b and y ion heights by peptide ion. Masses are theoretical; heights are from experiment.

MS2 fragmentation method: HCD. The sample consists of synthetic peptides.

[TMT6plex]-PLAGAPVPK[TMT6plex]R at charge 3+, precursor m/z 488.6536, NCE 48
	(175.119, 69) (y1)
	(315.218, 12) (y3(2+))
	(327.223, 7) (b1)
	(413.279, 9) (y5(2+))
	(440.307, 39) (b2)
	(448.798, 3) (y6(2+))
	(477.308, 4) (y7(2+))
	(511.344, 30) (b3)
	(512.827, 8) (y8(2+))
	(532.377, 2) (y2)
	(568.366, 100) (b4)
	(629.430, 17) (y3)
	(639.403, 69) (b5)
	(728.498, 2) (y4)
	(736.456, 3) (b6)
	(825.551, 17) (y5)
	(835.524, 3) (b7)
	(896.588, 3) (y6)
	(953.609, 11) (y7)
	(1024.646, 12) (y8)
	(1137.731, 6) (y9)

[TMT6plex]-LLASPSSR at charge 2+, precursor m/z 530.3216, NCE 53
	(175.119, 81) (y1)
	(262.151, 14) (y2)
	(343.254, 100) (b1)
	(349.183, 3) (y3)
	(446.236, 20) (y4)
	(456.338, 67) (b2)
	(527.375, 50) (b3)
	(533.268, 6) (y5)
	(604.305, 6) (y6)
	(614.407, 20) (b4)
	(717.389, 6) (y7)

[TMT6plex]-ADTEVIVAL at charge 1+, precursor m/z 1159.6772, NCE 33
	(301.207, 6) (b1)
	(416.234, 24) (b2)
	(517.282, 9) (b3)
	(646.325, 73) (b4)
	(745.393, 100) (b5)
	(858.477, 90) (b6)
	(957.545, 50) (b7)
	(1028.583, 22) (b8)

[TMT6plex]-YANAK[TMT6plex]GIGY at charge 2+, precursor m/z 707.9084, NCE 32
	(182.081, 3) (y1)
	(393.234, 42) (b1)
	(464.271, 30) (b2)
	(503.808, 33) (b5(2+))
	(532.319, 55) (b6(2+))
	(578.314, 35) (b3)
	(588.861, 100) (b7(2+))
	(617.371, 36) (b8(2+))
	(649.351, 27) (b4)
	(766.466, 32) (y5)
	(837.503, 23) (y6)
	(951.546, 30) (y7)
	(1022.583, 76) (y8)

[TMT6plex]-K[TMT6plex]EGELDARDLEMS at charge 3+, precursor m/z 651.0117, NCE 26
	(106.050, 3) (y1)
	(237.090, 6) (y2)
	(294.218, 6) (b1(2+))
	(358.739, 14) (b2(2+))
	(387.250, 1) (b3(2+))
	(451.771, 11) (b4(2+))
	(508.313, 4) (b5(2+))
	(565.827, 100) (b6(2+))
	(601.345, 4) (b7(2+))
	(736.909, 2) (b9(2+))
	(821.382, 31) (y7)
	(857.972, 6) (b11(2+))
	(923.493, 1) (b12(2+))
	(936.409, 1) (y8)
	(1049.493, 1) (y9)
	(1235.557, 3) (y11)

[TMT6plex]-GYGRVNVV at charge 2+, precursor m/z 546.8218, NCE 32
	(118.086, 13) (y1)
	(217.155, 30) (y2)
	(287.192, 30) (b1)
	(332.192, 81) (b4(2+))
	(381.727, 18) (b5(2+))
	(438.748, 100) (b6(2+))
	(450.255, 29) (b2)
	(488.282, 95) (b7(2+))
	(507.276, 25) (b3)
	(643.389, 15) (y6)
	(663.378, 5) (b4)
	(806.452, 16) (y7)
	(876.489, 6) (b6)

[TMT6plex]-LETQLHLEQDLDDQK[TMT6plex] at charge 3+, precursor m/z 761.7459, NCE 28
	(376.276, 20) (y1)
	(476.277, 100) (b6(2+))
	(504.334, 33) (y2)
	(532.819, 40) (b7(2+))
	(597.340, 60) (b8(2+))
	(619.361, 20) (y3)
	(661.369, 27) (b9(2+))
	(701.403, 20) (b4)
	(718.883, 67) (b10(2+))
	(734.388, 33) (y4)
	(735.375, 20) (y10(2+))
	(775.425, 20) (b11(2+))
	(814.487, 40) (b5)
	(832.938, 13) (b12(2+))
	(847.472, 20) (y5)
	(890.452, 13) (b13(2+))
	(951.546, 7) (b6)
	(962.499, 13) (y6)
	(1090.558, 13) (y7)
	(1219.600, 13) (y8)
	(1332.684, 7) (y9)

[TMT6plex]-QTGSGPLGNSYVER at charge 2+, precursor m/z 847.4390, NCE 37
	(175.119, 97) (y1)
	(304.162, 12) (y2)
	(358.229, 100) (b1)
	(403.230, 10) (y3)
	(459.276, 32) (b2)
	(469.241, 3) (y8(2+))
	(516.298, 23) (b3)
	(517.767, 1) (y9(2+))
	(566.293, 12) (y4)
	(603.330, 34) (b4)
	(653.325, 17) (y5)
	(660.351, 53) (b5)
	(757.404, 6) (b6)
	(767.368, 8) (y6)
	(824.390, 22) (y7)
	(870.488, 34) (b7)
	(927.510, 18) (b8)
	(937.474, 5) (y8)
	(1034.526, 20) (y9)
	(1041.553, 15) (b9)
	(1091.548, 23) (y10)
	(1128.585, 15) (b10)
	(1178.580, 13) (y11)
	(1235.601, 34) (y12)
	(1291.648, 11) (b11)
	(1336.649, 52) (y13)
	(1390.716, 5) (b12)
	(1519.759, 17) (b13)

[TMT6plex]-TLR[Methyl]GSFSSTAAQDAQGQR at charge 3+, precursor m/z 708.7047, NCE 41
	(175.119, 44) (y1)
	(307.713, 5) (b3(2+))
	(331.218, 9) (b1)
	(360.199, 19) (y3)
	(444.302, 9) (b2)
	(488.258, 14) (y4)
	(496.790, 13) (b7(2+))
	(540.306, 26) (b8(2+))
	(559.295, 100) (y5)
	(590.830, 44) (b9(2+))
	(626.348, 50) (b10(2+))
	(661.867, 25) (b11(2+))
	(674.322, 35) (y6)
	(725.896, 8) (b12(2+))
	(783.410, 32) (b13(2+))
	(802.380, 23) (y7)
	(873.417, 38) (y8)
	(944.454, 22) (y9)
	(975.498, 7) (b17(2+))
	(1045.502, 12) (y10)
	(1132.534, 5) (y11)
	(1219.566, 5) (y12)

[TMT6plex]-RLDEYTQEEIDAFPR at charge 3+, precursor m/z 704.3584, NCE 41
	(175.119, 21) (y1)
	(193.639, 8) (b1(2+))
	(210.124, 1) (y3(2+))
	(272.172, 26) (y2)
	(307.695, 90) (b3(2+))
	(372.216, 31) (b4(2+))
	(386.271, 6) (b1)
	(419.240, 8) (y3)
	(453.748, 11) (b5(2+))
	(490.277, 100) (y4)
	(499.355, 2) (b2)
	(504.272, 10) (b6(2+))
	(568.301, 17) (b7(2+))
	(605.304, 27) (y5)
	(614.382, 21) (b3)
	(632.822, 17) (b8(2+))
	(697.344, 17) (b9(2+))
	(718.388, 16) (y6)
	(743.425, 14) (b4)
	(753.885, 1) (b10(2+))
	(811.399, 11) (b11(2+))
	(846.918, 1) (b12(2+))
	(847.431, 16) (y7)
	(906.488, 6) (b5)
	(968.978, 1) (b14(2+))
	(976.473, 14) (y8)
	(1007.536, 4) (b6)
	(1104.532, 5) (y9)
	(1135.594, 3) (b7)
	(1205.580, 3) (y10)
	(1264.637, 2) (b8)
	(1368.643, 2) (y11)
	(1393.680, 2) (b9)
	(1497.686, 1) (y12)

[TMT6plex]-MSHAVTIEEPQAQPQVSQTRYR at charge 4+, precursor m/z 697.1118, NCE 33
	(175.119, 4) (y1)
	(293.154, 46) (b3(2+))
	(328.673, 58) (b4(2+))
	(378.207, 27) (b5(2+))
	(428.731, 33) (b6(2+))
	(448.243, 4) (b2)
	(485.273, 5) (b7(2+))
	(520.274, 14) (y13(3+))
	(549.794, 16) (b8(2+))
	(567.804, 11) (y9(2+))
	(585.302, 14) (b3)
	(614.316, 9) (b9(2+))
	(631.834, 4) (y10(2+))
	(656.339, 13) (b4)
	(667.352, 12) (y11(2+))
	(723.390, 2) (y5)
	(731.381, 7) (y12(2+))
	(755.407, 10) (b5)
	(762.390, 2) (b12(2+))
	(779.908, 100) (y13(2+))
	(844.429, 22) (y14(2+))
	(856.455, 5) (b6)
	(908.950, 40) (y15(2+))
	(965.492, 16) (y16(2+))
	(969.539, 1) (b7)
	(1016.016, 28) (y17(2+))
	(1065.551, 5) (y18(2+))
	(1098.582, 2) (b8)
	(1134.601, 2) (y9)
	(1227.624, 3) (b9)

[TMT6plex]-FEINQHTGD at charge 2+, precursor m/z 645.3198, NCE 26
	(191.066, 1) (y2)
	(292.114, 8) (y3)
	(377.239, 3) (b1)
	(429.173, 20) (y4)
	(499.766, 62) (b6(2+))
	(506.281, 10) (b2)
	(550.290, 100) (b7(2+))
	(557.231, 2) (y5)
	(578.801, 25) (b8(2+))
	(619.365, 9) (b3)
	(671.274, 3) (y6)
	(733.408, 19) (b4)
	(784.358, 2) (y7)
	(861.467, 88) (b5)
	(913.401, 2) (y8)
	(998.526, 16) (b6)

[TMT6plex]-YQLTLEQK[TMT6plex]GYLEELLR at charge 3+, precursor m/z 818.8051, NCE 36
	(175.119, 18) (y1)
	(288.203, 100) (y2)
	(393.234, 20) (b1)
	(401.287, 2) (y3)
	(521.292, 2) (b2)
	(530.330, 3) (y4)
	(634.376, 3) (b3)
	(731.937, 2) (b8(2+))
	(735.424, 3) (b4)
	(739.432, 2) (y10(2+))
	(760.448, 1) (b9(2+))
	(841.980, 2) (b10(2+))
	(848.508, 1) (b5)
	(860.496, 12) (y12(2+))
	(898.522, 1) (b11(2+))
	(911.020, 8) (y13(2+))
	(963.043, 2) (b12(2+))
	(967.562, 2) (y14(2+))
	(977.551, 2) (b6)
	(992.541, 2) (y8)
	(1027.564, 5) (b13(2+))
	(1031.591, 4) (y15(2+))
	(1105.609, 1) (b7)
	(1140.648, 4) (b15(2+))
	(1719.984, 4) (y12)

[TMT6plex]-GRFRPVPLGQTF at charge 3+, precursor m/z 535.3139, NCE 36
	(166.086, 64) (y1)
	(222.150, 2) (b2(2+))
	(267.134, 28) (y2)
	(287.192, 1) (b1)
	(373.735, 5) (b4(2+))
	(422.261, 4) (b5(2+))
	(471.795, 14) (b6(2+))
	(520.322, 11) (b7(2+))
	(576.864, 21) (b8(2+))
	(590.361, 2) (b3)
	(605.375, 100) (b9(2+))
	(662.351, 2) (y6)
	(669.404, 58) (b10(2+))
	(719.928, 7) (b11(2+))
	(1209.742, 2) (b9)